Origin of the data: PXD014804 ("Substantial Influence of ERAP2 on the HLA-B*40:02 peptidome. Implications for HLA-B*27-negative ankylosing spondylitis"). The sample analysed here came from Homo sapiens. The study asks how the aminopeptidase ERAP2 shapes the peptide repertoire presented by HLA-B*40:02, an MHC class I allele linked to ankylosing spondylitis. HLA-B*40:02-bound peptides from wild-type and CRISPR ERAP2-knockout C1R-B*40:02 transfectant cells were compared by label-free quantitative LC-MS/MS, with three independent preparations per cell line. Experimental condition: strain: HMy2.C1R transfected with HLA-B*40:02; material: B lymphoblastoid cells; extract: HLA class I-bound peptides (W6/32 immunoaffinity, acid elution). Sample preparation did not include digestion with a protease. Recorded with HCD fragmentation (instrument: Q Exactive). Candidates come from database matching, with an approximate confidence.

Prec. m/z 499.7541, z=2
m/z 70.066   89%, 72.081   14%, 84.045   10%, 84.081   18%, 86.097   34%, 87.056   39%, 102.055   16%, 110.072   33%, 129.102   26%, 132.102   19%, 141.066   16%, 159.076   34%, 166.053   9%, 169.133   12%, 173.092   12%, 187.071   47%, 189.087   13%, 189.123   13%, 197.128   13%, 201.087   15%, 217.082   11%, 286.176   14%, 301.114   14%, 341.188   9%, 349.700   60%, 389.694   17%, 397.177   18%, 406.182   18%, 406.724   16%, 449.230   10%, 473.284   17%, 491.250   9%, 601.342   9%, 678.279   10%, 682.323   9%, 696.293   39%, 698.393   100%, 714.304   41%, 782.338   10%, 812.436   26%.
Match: GENPQRQGL
Estimated confidence: 99%
Theoretical neutral mass: 997.4941 Da | Precursor error: -0.5 ppm | Explained intensity: 60% | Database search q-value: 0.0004 | Source protein: GTP cyclohydrolase 1 (GCH1, P30793) | Residues: 83-91 | Neutral mass: 997.494 Da | Residues the ladder does not order: G1-E2
Fragment ions: imm P = 70.066, imm E-H2O = 84.045, imm L/I = 86.097, imm N = 87.056, imm E = 102.055, y1 = 132.102, a2 = 159.076, b2 = 187.071, y2 = 189.123, b3 = 301.114, y6-NH3++ = 341.188, y6++ = 349.700, y7++ = 406.724, y4 = 473.284, y5 = 601.342, b6 = 682.323, y6 = 698.393, y7 = 812.436